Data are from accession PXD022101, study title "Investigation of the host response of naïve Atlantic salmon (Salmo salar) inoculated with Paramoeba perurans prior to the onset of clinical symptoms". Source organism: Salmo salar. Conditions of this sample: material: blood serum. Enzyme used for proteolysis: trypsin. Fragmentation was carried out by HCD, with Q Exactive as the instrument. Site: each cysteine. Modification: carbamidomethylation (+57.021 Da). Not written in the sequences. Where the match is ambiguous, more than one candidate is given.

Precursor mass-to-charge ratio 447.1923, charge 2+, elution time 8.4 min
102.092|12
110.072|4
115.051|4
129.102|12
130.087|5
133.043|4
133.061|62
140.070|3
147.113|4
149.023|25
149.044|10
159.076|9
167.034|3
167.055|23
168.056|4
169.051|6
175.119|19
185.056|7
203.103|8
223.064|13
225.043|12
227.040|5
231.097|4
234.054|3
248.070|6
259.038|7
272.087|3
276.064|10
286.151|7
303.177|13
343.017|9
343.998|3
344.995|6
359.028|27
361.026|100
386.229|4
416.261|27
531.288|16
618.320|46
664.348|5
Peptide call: DCSDIQR 0.99
Precursor mass error: -0.9 ppm
Intensity explained: 27%
Bond coverage: 5 of 6
Species: Salmo salar
What each peak is: {"175.12": "y1 +R", "303.18": "y2 +Q", "416.26": "y3 +I", "531.29": "y4 +D", "618.32": "y5 +S", "276.06": "b2 +DC", "286.15": "y2-NH3", "248.07": "a2", "133.04": "C(cam) immonium"}